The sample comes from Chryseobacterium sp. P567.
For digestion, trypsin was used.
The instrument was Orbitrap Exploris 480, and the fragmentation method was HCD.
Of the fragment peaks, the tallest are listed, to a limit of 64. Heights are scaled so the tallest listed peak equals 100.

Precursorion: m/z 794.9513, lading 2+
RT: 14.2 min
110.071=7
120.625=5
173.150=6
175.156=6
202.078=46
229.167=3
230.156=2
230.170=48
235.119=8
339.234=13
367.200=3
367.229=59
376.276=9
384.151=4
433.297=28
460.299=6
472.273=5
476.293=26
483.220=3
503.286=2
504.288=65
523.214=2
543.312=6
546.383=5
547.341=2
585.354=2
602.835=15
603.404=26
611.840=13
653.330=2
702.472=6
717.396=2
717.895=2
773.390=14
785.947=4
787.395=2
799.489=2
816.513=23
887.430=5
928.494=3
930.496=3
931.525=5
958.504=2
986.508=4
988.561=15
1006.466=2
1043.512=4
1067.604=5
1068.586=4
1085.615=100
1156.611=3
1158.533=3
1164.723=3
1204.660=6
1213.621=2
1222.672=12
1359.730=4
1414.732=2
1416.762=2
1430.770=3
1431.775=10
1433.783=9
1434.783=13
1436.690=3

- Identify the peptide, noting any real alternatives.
  (tmt)-HHPGDNVGIGK(tmt)
Conf.: almost certain, 99%

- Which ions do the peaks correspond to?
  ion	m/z
y1	376.276
y2	433.297
y3	546.383
y4	603.404
y5	702.472
y6	816.513
y8	988.561
y9	1085.615
y9 2+	543.312
y10	1222.672
y10 2+	611.840
b1	367.229
b2	504.288
b5	773.390
b6	887.430
b7	986.508
b8	1043.512
b9	1156.611
b10	1213.621
y6-NH3	799.489
y9-H2O	1067.604
y9-NH3	1068.586
y10-H2O	1204.660
y10-H2O 2+	602.835
a1	339.234
a2	476.293
a7	958.504
p-H2O 2+	785.947
internal HP	235.119
internal PGDN	384.151
internal PGDNV	483.220
Imm-H	110.071
tag ion	230.170

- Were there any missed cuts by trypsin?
  No site was missed.

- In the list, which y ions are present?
  y1, y2, y3, y4, y5, y6, y8, y9 and y10.

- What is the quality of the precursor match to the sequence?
  The calculated m/z comes out at 794.9516, for an error of -0.4 ppm.

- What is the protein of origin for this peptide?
  Large ribosomal subunit protein bL27 (rpmA, A0A0N0IWM7, Chryseobacterium indologenes), residues 45 to 55.